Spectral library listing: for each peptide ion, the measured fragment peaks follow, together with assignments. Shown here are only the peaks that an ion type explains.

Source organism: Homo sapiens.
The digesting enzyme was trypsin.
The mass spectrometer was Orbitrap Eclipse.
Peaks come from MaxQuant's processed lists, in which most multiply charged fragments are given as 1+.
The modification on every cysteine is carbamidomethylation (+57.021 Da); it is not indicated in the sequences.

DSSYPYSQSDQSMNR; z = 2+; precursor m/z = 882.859
272.087 134 b3-H2O
290.097 53 b3
435.147 57 b4-H2O
507.233 34 y4
635.294 46 y5
738.311 42 y12++
837.350 66 y7
1052.439 128 y9
1215.497 85 y10
1312.551 999 y11
Confidence: 99%

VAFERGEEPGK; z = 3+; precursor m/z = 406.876
120.080 131 F immonium
129.102 279 y1-H2O
130.086 161 y1-NH3
143.117 231 a2
147.112 240 y1
171.112 125 b2
186.123 42 y2-H2O
204.134 163 y2
283.175 55 y3-H2O
301.187 660 y3
412.216 35 y4-H2O
451.226 46 y8++
1048.504 709 y9
1119.539 999 y10
Confidence: 99%